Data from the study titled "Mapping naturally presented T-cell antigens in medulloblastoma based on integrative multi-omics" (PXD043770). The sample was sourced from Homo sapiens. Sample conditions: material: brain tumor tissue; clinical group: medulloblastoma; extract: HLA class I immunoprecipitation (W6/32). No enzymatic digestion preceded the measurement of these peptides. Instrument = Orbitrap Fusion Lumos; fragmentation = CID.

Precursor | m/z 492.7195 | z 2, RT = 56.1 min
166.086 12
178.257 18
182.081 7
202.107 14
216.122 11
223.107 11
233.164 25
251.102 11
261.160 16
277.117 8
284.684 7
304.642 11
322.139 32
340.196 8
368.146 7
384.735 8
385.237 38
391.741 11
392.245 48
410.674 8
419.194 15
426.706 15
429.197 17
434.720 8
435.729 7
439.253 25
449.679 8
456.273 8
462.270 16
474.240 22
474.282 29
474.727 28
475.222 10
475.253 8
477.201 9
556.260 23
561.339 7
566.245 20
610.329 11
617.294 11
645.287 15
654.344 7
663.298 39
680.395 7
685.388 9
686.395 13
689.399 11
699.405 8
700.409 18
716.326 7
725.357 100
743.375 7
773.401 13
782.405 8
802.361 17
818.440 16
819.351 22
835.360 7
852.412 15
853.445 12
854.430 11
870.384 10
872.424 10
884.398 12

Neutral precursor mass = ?
It comes to 983.424 Da, via (m/z − 1.00728) × 2.

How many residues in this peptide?
A total of 9 residues.

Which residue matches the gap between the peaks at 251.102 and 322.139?
Observed 71.037, residue mass 71.037, matched to alanine (A).

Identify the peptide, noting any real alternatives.
- SYAPPTDSF, probability 99%

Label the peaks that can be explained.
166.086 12 y1
178.257 18 unassigned
182.081 7 unassigned
202.107 14 unassigned
216.122 11 unassigned
223.107 11 a2
233.164 25 unassigned
251.102 11 b2
261.160 16 unassigned
277.117 8 unassigned
284.684 7 unassigned
304.642 11 unassigned
322.139 32 b3
340.196 8 unassigned
368.146 7 y3
384.735 8 unassigned
385.237 38 unassigned
391.741 11 unassigned
392.245 48 unassigned
410.674 8 unassigned
419.194 15 b4
426.706 15 unassigned
429.197 17 unassigned
434.720 8 unassigned
435.729 7 unassigned
439.253 25 unassigned
449.679 8 unassigned
456.273 8 unassigned
462.270 16 unassigned
474.240 22 unassigned
474.282 29 unassigned
474.727 28 unassigned
475.222 10 unassigned
475.253 8 unassigned
477.201 9 unassigned
556.260 23 unassigned
561.339 7 unassigned
566.245 20 y5
610.329 11 unassigned
617.294 11 b6
645.287 15 y6-H2O
654.344 7 unassigned
663.298 39 y6
680.395 7 unassigned
685.388 9 unassigned
686.395 13 unassigned
689.399 11 unassigned
699.405 8 unassigned
700.409 18 unassigned
716.326 7 y7-H2O
725.357 100 unassigned
743.375 7 unassigned
773.401 13 unassigned
782.405 8 unassigned
802.361 17 unassigned
818.440 16 unassigned
819.351 22 b8
835.360 7 unassigned
852.412 15 unassigned
853.445 12 unassigned
854.430 11 unassigned
870.384 10 unassigned
872.424 10 unassigned
884.398 12 unassigned
Probable co-eluting peptide: IFDGNVAHI (2+), giving 261.160 is b2, 340.196 is y3, 610.329 is y6, 725.357 is y7, 872.424 is y8